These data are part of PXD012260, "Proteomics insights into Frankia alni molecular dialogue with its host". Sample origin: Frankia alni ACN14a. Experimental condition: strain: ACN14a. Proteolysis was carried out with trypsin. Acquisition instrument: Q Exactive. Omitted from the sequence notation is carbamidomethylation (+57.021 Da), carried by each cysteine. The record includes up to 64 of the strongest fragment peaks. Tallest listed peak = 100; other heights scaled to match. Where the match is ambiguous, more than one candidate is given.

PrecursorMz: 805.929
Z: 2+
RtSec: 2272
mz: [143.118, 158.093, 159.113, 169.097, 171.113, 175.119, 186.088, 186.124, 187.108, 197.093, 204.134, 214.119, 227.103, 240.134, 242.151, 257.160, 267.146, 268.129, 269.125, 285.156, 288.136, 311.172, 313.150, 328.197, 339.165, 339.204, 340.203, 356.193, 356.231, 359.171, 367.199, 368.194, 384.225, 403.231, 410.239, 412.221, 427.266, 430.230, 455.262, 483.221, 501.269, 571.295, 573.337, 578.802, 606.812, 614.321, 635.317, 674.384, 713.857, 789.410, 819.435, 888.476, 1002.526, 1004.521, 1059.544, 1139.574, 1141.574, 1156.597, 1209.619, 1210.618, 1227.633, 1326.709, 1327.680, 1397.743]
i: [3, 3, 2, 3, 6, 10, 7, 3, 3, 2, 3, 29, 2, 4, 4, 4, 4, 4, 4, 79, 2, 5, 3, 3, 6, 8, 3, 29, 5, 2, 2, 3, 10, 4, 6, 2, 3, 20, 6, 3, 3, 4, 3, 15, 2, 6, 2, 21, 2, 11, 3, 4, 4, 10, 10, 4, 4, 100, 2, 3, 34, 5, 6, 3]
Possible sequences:
1. VNAVAPGNVDTGIVER [confident]
Chemical formula: C68H115N21O24; Intensity explained: 82%; Bonds covered: 12 of 15; Taxon: Frankia alni; Observed mass: 1609.843 Da
Annotation: int(AV-CO) = 143.118; y1-NH3 = 158.093; int(AP) = 169.097; int(AV) = 171.113; y1 = 175.119; int(NA) = 186.088; a2 = 186.124; b2-NH3 = 197.093; b2 = 214.119; int(AVA) = 242.151; a3 = 257.160; b3-H2O = 267.146; b3-NH3 = 268.129; int(PGN) = 269.125; b3 = 285.156; int(AVAP) = 339.204; int(NAVA) = 356.193; a4 = 356.231; b4-NH3 = 367.199; int(PGNV) = 368.194; b4 = 384.225; y3 = 403.231; a5 = 427.266; b5 = 455.262; int(PGNVD) = 483.221; y5 = 573.337; y11^2 = 578.802; y12^2 = 614.321; y6 = 674.384; y7 = 789.410; y8 = 888.476; y9 = 1002.526; y10 = 1059.544; y11-NH3 = 1139.574; y11 = 1156.597; y12-H2O = 1209.619; y12-NH3 = 1210.618; y12 = 1227.633; y13 = 1326.709; y14 = 1397.743